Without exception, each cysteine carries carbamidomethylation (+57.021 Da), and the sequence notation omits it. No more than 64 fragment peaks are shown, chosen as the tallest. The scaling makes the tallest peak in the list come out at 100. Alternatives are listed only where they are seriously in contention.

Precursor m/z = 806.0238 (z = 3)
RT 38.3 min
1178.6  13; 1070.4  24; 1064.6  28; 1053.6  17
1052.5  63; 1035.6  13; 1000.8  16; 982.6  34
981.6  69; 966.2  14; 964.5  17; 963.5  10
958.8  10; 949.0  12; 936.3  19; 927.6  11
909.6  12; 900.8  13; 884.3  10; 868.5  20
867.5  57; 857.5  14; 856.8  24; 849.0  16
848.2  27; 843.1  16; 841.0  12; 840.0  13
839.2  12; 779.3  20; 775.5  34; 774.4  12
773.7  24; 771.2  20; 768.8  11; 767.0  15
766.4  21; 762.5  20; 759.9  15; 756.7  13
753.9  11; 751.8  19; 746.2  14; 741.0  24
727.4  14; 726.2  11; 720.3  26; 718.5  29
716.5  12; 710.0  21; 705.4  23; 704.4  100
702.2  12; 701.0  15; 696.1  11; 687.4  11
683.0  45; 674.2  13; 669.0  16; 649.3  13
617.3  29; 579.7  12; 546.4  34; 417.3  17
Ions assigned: 417.3 [y3 +QNR] | 546.4 [y4 +E] | 617.3 [y5 +A] | 704.4 [y6 +S] | 867.5 [y7 +Y] | 981.6 [y8 +N] | 1052.5 [y9 +A] | 741.0 [y12^2 +QNW] | 949.0 [y16^2] | 649.3 [b5] | 720.3 [b6 +A] | 1178.6 [b10] | 683.0 [b11^2 +W] | 718.5 [b12^2 +A] | 775.5 [b13^2 +N] | 856.8 [b14^2 +Y] | 687.4 [y6-NH3] | 963.5 [y8-H2O] | 964.5 [y8-NH3] | 1035.6 [y9-NH3] | 1064.6 [b9 or b18^2] | 705.4 [y6 isotope] | 868.5 [y7 isotope] | 982.6 [y8 isotope] | 1053.6 [y9 isotope]
Peptide call: NYNKQ(+0.98)ASEQNWANYSAEQNR
Confidence in the match: 50%
Competing matches: N(+0.98)YNKQASEQNWANYSAEQNR [25%]; NYN(+0.98)KQASEQNWANYSAEQNR [20%]
The site of the modification is ambiguous.

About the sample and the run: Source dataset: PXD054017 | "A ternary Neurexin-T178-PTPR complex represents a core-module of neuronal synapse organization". The study's record names Mus musculus and Rattus norvegicus. Sample conditions: material: brain membrane fraction; treatment: affinity purification with anti-RTN4R; method: Orbitrap Elite, CID top10. The digesting enzyme was trypsin. Low-resolution MS/MS; allow 0.5 m/z on fragment masses.